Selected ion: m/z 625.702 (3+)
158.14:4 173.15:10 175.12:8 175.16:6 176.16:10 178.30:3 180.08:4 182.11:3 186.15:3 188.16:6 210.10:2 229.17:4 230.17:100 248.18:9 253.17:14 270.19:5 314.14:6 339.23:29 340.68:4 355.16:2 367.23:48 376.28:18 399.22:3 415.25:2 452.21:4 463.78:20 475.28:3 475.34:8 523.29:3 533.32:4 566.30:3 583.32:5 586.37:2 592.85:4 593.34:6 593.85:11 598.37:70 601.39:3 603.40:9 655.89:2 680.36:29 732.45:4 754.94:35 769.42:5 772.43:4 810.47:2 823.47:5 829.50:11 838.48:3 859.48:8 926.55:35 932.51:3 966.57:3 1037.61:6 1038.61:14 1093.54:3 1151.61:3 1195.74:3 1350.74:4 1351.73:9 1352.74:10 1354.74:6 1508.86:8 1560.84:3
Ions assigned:
230.17: intact tag
270.19: int(IR)
314.14: int(PTD)
339.23: a1
340.68: b4^2
355.16: int(PEQ)
367.23: b1
376.28: y1
415.25: y5^2
452.21: int(PPEQ)
463.78: y6^2
475.28: b6^2
475.34: y2
533.32: y7-NH3^2
583.32: int(PTDIR)
586.37: y3-NH3
598.37: y8^2
603.40: y3
655.89: y9^2
680.36: b4
732.45: y4
754.94: y11^2
829.50: y5
926.55: y6
932.51: b6-NH3
1195.74: y8
1508.86: y11
First choice: (+229.16)-HPTDIRPPEQVK(+229.16)
How sure: confident, 99%
Runners-up: -
Mods: a TMT 6/10/11-plex tag on the N-terminus and a TMT 6/10/11-plex tag on K12 | Elemental formula: C78[13C]8H141N21[15N]2O23 | Calculated monoisotopic mass: 1874.0780 Da | Matched intensity: 70% | Bonds covered: 9 of 11 | Source protein: Neurofilament heavy polypeptide (Nefh, P19246) | Protein's organism: Mus musculus | Observed mass: 1874.084 Da

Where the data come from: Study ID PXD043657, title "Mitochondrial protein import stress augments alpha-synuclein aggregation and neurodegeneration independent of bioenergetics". Derived from Mus musculus. The sample: material: spinal cord, Triton X-100 insoluble fraction; extract: 0.5% Triton X-100 insoluble fraction. Peptides were produced with trypsin as the protease. The instrument in this experiment was Orbitrap Fusion Lumos.